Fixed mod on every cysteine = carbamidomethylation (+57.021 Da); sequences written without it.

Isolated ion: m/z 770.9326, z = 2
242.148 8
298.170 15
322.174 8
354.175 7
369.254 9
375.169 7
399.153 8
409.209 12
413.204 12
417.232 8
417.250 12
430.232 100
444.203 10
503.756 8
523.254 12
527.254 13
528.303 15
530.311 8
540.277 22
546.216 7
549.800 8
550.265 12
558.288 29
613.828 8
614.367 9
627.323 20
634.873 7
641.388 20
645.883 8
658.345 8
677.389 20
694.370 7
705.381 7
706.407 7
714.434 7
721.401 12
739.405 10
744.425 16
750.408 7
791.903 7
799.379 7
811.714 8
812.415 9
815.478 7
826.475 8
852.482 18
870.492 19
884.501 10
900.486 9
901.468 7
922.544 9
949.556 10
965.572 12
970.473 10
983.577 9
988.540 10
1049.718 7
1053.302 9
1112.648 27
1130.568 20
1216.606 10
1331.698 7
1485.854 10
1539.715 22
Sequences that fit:
- LLVSDIQTIQPSLN (0.90)
Elemental formula: C68H117N17O23; Theoretical neutral mass: 1539.8508 Da; Error: -0.1 ppm; From protein: Dystrophin (DMD, P11532); Residues: 1093-1106; Cleavage: one end was not made by the enzyme
Peaks accounted for:
413.204,y4-NH3
430.232,y4
528.303,b5
540.277,y5-H2O
558.288,y5
641.388,b6
852.482,b8-H2O
870.492,b8
900.486,y8
965.572,b9-H2O
983.577,b9

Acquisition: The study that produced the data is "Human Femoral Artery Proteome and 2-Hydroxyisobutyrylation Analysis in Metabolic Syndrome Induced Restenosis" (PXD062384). Derived from Homo sapiens. Digestion was done with trypsin. Source instrument: timsTOF Pro. Multiply charged fragments may be listed at their singly charged m/z, since the data were charge-deconvoluted.